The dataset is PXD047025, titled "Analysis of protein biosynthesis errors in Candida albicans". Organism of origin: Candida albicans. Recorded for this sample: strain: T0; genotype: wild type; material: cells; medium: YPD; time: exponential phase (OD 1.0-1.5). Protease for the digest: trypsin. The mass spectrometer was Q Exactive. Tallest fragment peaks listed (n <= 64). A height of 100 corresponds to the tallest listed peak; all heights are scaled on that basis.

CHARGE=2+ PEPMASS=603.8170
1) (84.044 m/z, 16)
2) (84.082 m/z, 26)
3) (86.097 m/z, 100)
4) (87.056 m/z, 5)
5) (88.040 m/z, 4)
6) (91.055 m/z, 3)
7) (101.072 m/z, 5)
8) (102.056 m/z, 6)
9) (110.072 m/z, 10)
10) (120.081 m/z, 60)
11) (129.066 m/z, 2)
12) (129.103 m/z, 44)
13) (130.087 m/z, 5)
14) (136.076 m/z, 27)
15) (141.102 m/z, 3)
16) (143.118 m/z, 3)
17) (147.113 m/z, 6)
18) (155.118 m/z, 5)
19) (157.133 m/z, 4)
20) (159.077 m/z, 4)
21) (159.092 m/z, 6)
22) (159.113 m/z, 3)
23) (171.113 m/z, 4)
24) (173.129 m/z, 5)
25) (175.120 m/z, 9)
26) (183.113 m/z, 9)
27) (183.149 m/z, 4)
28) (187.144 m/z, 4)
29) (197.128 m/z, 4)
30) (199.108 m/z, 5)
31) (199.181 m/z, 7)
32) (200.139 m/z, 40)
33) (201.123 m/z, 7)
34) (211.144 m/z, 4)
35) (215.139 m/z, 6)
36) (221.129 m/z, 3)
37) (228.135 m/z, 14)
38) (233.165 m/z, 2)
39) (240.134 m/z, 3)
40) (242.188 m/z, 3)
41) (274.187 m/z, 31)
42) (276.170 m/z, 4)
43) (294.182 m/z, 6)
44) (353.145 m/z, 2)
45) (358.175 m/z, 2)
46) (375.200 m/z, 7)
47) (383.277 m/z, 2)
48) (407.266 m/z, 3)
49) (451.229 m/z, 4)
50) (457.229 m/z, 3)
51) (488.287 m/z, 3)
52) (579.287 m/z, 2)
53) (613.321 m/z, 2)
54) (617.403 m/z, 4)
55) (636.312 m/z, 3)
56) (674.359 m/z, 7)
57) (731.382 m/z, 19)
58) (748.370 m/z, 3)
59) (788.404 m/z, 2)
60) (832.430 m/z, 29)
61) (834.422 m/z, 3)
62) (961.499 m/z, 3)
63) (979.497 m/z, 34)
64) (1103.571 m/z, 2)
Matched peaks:
imm. L/I 86.097
a1 87.056
imm. D 88.040
imm. F 120.081
internal-TG 159.077
imm. W 159.092
y1 175.120
a2 200.139
b2 228.135
y2 274.187
b3-NH3 358.175
b3 375.200
y4 488.287
y5 674.359
y6 731.382
y7 832.430
y8-H2O 961.499
y8 979.497
Candidate: NLFTGWVDVR
Probability: 99%
Modified residues: none
Chemical formula: C56H83N15O15
Intensity explained: 57%
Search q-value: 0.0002
Source protein: Phosphoglycerate mutase (GPM1, P82612)
Position in protein: 18-27
Observed mass: 1205.619 Da